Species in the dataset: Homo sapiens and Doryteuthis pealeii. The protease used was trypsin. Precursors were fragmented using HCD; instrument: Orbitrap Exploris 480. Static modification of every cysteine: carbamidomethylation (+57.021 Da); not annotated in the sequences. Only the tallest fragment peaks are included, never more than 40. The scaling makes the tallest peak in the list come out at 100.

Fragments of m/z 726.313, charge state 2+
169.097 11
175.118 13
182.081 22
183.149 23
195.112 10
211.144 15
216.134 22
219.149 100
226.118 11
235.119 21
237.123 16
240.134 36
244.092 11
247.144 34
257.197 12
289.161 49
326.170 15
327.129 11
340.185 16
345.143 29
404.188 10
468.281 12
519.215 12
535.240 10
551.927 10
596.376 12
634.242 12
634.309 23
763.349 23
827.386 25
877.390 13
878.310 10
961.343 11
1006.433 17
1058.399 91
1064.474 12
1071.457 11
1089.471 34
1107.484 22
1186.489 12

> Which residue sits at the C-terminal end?
Tyrosine, Y.

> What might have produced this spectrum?
1. HPGGWVENETYY, 0.99

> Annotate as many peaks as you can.
1089.471 is b10-H2O, 345.143 is y2, 634.309 is b6, 763.349 is b7, 1107.484 is b10, 182.081 is y1, 235.119 is b2, 1006.433 is b9, 877.390 is b8, 535.240 is b5

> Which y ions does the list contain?
y1 and y2.